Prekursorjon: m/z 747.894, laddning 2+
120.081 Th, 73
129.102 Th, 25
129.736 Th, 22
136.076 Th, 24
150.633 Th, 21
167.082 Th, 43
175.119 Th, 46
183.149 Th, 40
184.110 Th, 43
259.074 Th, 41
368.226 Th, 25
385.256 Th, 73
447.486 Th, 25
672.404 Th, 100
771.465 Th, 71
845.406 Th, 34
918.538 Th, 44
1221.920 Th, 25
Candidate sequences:
1. QM[Oxidation]LGMFVSTVPLR (60%)
2. QMLGM[Oxidation]FVSTVPLR (30%)
Taxon: Bacillus subtilis
Annotated peaks under the best match:
ion	m/z
y6	672.404
immonium F	120.081
y3	385.256
y7	771.465
y1	175.119
y8	918.538
b2-NH3	259.074
y3-NH3	368.226

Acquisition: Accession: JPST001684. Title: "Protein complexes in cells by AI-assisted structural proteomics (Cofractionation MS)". This one is from Bacillus subtilis subsp. subtilis str. 168. Experimental condition: strain: 168. Proteolytic enzyme: trypsin. The measurements were made on Q Exactive.